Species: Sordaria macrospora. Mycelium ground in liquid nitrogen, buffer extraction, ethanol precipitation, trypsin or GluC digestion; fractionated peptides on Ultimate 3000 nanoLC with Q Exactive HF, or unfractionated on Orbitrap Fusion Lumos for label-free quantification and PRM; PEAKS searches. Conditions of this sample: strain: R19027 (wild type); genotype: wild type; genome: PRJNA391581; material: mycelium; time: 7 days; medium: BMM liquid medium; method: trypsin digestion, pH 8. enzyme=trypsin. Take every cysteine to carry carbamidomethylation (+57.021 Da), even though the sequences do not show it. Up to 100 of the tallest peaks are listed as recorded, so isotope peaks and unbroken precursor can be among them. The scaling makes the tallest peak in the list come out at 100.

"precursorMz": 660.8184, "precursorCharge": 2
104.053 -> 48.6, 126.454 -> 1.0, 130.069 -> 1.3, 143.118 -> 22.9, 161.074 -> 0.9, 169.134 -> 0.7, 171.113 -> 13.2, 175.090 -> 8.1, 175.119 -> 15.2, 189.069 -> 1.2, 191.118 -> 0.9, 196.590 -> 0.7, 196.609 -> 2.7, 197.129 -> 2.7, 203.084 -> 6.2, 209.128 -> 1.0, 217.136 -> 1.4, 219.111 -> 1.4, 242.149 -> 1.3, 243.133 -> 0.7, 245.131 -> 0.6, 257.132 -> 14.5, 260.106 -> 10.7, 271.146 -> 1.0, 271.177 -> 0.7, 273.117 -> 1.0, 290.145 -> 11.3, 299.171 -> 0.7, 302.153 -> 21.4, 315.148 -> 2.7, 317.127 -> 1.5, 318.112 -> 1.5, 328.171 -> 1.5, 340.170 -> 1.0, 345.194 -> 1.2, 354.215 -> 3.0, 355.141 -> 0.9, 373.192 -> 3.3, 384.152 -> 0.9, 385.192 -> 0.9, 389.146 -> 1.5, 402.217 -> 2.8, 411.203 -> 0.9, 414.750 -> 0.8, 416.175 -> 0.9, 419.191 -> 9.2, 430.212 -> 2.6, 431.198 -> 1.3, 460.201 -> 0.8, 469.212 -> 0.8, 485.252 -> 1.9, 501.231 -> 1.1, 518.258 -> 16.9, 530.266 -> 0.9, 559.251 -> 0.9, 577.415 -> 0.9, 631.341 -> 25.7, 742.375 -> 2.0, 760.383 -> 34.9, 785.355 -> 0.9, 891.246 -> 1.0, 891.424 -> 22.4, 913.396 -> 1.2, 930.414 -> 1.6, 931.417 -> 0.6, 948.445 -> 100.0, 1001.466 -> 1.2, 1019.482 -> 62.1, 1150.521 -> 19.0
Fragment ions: 175.12 (y1 +R); 290.15 (y2 +D); 419.19 (y3 +E); 518.26 (y4 +V); 631.34 (y5 +I); 760.38 (y6 +E); 891.42 (y7 +M); 948.45 (y8 +G); 1019.48 (y9 +A); 1150.52 (y10 +M); 171.11 (b2 +GL); 302.15 (b3 +M); 373.19 (b4 +A); 430.21 (b5 +G); 273.12 (y2-NH3); 501.23 (y4-NH3); 742.38 (y6-H2O); 1001.47 (y9-H2O); 143.12 (a2); 345.19 (a4); 402.22 (a5); 161.07 (internal GM-CO); 175.09 (internal MA-CO); 189.07 (internal GM); 203.08 (internal MA); 217.14 (internal LM-CO); 243.13 (internal EI); 245.13 (internal LM); 260.11 (internal MAG); 318.11 (internal GME); 389.15 (internal AGME); 431.20 (internal GMEI); 104.05 (Imm-M)
Possible identities:
1. GLMAGMEIVEDR	0.99
Error: +0.7 ppm; Explained intensity: 89%; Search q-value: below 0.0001; Protein match: 2,2-dialkylglycine decarboxylase (SMACR_07315, A0A8S8ZDS0); Location: 446-457; Order not fixed by the main ion series: G1-L2